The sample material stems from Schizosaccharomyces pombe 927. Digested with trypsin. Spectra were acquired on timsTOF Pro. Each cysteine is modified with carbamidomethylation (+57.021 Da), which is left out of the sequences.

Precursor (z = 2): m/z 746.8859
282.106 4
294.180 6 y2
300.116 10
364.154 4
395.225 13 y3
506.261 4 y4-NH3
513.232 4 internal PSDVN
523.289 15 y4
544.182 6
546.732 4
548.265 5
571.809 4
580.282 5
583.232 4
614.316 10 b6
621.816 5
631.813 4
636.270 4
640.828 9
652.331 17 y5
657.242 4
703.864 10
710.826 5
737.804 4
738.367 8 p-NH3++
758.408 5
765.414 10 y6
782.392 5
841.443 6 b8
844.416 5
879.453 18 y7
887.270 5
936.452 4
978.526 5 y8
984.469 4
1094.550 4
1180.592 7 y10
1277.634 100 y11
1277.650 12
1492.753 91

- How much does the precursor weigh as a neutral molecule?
  Result 1491.757 Da; calc: (m/z − 1.00728) × 2.

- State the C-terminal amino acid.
  K = lysine.

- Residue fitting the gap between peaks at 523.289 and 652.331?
  The gap comes to 129.042. The residue that fits is glutamate (E), residue mass 129.043.

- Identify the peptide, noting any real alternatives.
  SKPSDVNLEQTFK
P(correct): 0.99

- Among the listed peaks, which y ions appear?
  y2, y3, y4, y5, y6, y7, y8, y10 and y11.

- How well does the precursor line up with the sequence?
  The theoretical m/z is 746.8857, which gives an error of +0.2 ppm.

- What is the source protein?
  Probable sterol O-acyltransferase 2 (are2, Q9UU82), residues 9 to 21.